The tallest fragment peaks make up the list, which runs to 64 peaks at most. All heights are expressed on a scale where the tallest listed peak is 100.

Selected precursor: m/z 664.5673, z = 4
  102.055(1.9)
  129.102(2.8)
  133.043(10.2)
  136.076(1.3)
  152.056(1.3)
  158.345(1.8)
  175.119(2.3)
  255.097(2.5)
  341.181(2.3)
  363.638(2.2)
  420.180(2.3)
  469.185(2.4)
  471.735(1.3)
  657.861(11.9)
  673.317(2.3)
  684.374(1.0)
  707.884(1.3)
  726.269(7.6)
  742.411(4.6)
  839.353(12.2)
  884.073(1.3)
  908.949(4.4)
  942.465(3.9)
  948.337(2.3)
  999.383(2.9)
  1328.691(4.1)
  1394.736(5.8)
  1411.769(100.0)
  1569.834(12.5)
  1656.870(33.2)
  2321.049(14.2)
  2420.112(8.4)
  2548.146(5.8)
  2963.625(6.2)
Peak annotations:
- Imm-E, 102.055
- a1+, 133.043
- y1+, 175.119
- b6++, 363.638
- b7++, 420.180
- int. HAME, 469.185
- y11++, 657.861
- b6+, 726.269
- b7+, 839.353
- y16++, 908.949
- b8+, 999.383
- y12-NH3+, 1394.736
- y12+, 1411.769
- y14+, 1569.834
- y15+, 1656.870
Proposed peptide: C[Carbamidomethyl]PHAMEIC[Carbamidomethyl]SSAPPLEEFTPGRLR (high)
Modifications: carbamidomethylation on C1 and carbamidomethylation on C8 | Molecular formula: C113H179N33O35S3 | Calculated mass: 2654.2403 Da | Matched intensity: 75% | Cleavages seen: 7 of 22 | From protein: Oligopeptide transport ATP-binding protein OppD (oppD, P76027) | Taxon: Escherichia coli | Order taken from the database: C1-E6, S10-A11, P13-L22

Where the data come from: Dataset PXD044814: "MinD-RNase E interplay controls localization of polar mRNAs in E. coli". Taxon: Escherichia coli. The sample: strain: chi1488 (minicell-producing); material: minicells (cell poles); extract: anti-GFP pull-down of MS2-GFP-bound RNA, on-bead tryptic digest. Peptides were generated by digestion with trypsin. The experiment used Q Exactive Plus as its mass spectrometer. These are deconvoluted peaks, so an ion of higher charge, the precursor included, can appear at its 1+ m/z.